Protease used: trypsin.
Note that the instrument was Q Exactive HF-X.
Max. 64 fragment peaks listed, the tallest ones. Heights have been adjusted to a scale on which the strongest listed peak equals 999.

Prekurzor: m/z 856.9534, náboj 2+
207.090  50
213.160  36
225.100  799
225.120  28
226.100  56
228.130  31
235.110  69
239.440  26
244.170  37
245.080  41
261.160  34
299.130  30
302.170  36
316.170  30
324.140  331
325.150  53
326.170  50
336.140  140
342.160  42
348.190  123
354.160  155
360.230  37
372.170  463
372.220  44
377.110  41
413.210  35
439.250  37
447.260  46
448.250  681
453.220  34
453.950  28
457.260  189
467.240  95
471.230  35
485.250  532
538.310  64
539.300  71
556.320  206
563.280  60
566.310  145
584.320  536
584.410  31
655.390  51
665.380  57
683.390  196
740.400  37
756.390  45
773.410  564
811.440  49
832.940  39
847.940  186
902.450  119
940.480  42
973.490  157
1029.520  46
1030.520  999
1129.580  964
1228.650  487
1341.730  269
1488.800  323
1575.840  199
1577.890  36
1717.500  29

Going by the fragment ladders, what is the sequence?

In neutral form, the 2+ precursor at m/z 856.9534 has a mass of 1711.892 Da.

The y-ion series, read from the C-terminus, with a start of 19.018 (water plus a proton):
y? 448.250: +429.232 = residues left unassigned
y? 563.280: +115.030 = D
y? 773.410: +210.130 = perhaps L/I + P (order unknown)
y? 902.450: +129.040 = E
y? 973.490: +71.040 = A
y? 1030.520: +57.030 = G
y? 1129.580: +99.060 = V
y? 1228.650: +99.070 = V
y? 1341.730: +113.080 = L/I
y? 1488.800: +147.070 = F
y? 1575.840: +87.040 = S
MH+ exceeds the last y ion by 137.06, corresponding to H

Stepping through the b ions from the N-terminus, beginning from a proton (1.007):
b2 225.100: +224.093 = perhaps H + S (order unknown)
b3 372.170: +147.070 = F
b4 485.250: +113.080 = L/I
b5 584.320: +99.070 = V
b6 683.390: +99.070 = V
b7 740.400: +57.010 = G
b8 811.440: +71.040 = A
b9 940.480: +129.040 = E

These singly charged ions give only part of the sequence: HSFLVVGAE<gap 210.130>D<gap 429.232>. Leu and Ile weigh the same, so both are written L.

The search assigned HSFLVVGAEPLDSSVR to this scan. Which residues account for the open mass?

Gap 210.130 -> PL (210.137)
Gap 429.232 -> SSVR (429.234)
The peptide's calculated mass is 1711.889 Da.

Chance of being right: 0.99
What each peak is: 448.250 -> y4, 563.280 -> y5, 773.410 -> y7, 902.450 -> y8, 973.490 -> y9, 1030.520 -> y10, 1129.580 -> y11, 1228.650 -> y12, 1341.730 -> y13, 1488.800 -> y14, 1575.840 -> y15, 225.100 -> b2, 372.170 -> b3, 485.250 -> b4, 584.320 -> b5, 683.390 -> b6, 740.400 -> b7, 811.440 -> b8, 940.480 -> b9, 756.390 -> y7-NH3, 207.090 -> b2-H2O, 354.160 -> b3-H2O, 467.240 -> b4-H2O, 566.310 -> b5-H2O, 665.380 -> b6-H2O, 556.320 -> a5, 655.390 -> a6, 847.940 -> prec-H2O++, 213.160 -> int. LV, 261.160 -> int. FL, 326.170 -> int. PLD, 348.190 -> int. SFL, 360.230 -> int. FLV, 447.260 -> int. SFLV